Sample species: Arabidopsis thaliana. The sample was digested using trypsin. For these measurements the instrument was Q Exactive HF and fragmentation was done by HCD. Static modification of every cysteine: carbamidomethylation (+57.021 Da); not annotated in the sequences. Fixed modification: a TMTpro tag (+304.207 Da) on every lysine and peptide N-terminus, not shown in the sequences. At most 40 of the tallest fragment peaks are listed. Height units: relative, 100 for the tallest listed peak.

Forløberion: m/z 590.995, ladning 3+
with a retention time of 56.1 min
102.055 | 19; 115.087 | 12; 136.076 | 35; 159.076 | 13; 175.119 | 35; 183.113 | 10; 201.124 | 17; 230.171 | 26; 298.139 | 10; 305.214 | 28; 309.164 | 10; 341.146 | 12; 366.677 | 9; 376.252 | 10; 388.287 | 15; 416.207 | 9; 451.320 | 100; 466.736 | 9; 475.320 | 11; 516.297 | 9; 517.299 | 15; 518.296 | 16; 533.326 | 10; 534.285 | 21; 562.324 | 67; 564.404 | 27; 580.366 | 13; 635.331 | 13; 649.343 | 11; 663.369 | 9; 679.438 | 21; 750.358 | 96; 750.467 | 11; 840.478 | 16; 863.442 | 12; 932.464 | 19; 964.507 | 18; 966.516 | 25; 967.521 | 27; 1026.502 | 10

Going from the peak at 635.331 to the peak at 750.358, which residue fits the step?
The observed gap, 115.027, agrees with the residue mass of aspartate (D), 115.027.

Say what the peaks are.
y1 451.320, b4 750.358, intact tag 305.214, y2 564.404, b2 534.285, b6-18 932.464, b3 635.331, b5 863.442, y4 750.467

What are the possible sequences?
NDTDLSAADLK 0.99